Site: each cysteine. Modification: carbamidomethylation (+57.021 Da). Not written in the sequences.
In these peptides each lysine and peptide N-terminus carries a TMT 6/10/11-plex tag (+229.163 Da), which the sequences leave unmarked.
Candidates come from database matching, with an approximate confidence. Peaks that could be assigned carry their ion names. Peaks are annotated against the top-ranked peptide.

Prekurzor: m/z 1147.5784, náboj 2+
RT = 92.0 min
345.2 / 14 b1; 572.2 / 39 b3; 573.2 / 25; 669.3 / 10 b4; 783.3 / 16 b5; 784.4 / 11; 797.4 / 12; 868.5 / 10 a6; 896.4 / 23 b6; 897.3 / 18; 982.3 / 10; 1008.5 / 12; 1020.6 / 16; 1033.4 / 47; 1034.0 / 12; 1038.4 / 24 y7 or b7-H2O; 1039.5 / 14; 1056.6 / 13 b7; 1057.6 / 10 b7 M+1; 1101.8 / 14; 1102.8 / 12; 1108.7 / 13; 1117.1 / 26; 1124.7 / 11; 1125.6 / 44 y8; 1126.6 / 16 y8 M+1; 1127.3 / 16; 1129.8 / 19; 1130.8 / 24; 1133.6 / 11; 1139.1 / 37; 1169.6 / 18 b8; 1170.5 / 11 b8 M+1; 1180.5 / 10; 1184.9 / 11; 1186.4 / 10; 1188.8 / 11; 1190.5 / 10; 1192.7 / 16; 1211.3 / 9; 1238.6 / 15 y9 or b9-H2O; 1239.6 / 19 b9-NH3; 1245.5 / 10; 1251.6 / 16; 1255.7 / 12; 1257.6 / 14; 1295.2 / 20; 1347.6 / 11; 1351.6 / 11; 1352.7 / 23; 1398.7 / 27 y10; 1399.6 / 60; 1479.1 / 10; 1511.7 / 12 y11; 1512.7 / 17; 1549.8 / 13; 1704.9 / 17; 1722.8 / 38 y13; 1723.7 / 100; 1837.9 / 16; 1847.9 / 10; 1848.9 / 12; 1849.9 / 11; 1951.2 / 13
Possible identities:
  DLNPNICLSGTCENTK - 99%
Theoretical neutral mass: 2293.1448 Da; Precursor error: -1.1 ppm; Intensity explained: 30%; Source protein: Fibrillin-1 (FBN1, P35555); Residues: 1285-1300; Protein's organism: Homo sapiens; Observed mass: 2293.142 Da; Specificity: one end was not made by the enzyme; Residues whose order the peaks leave open: L2-N3, S9-K16

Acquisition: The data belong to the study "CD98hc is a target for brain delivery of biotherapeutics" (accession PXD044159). Species of origin: Homo sapiens. The peptides result from digestion with trypsin. Data were collected with CID fragmentation on Orbitrap Fusion. Expect fragment mass errors of up to 0.5 m/z.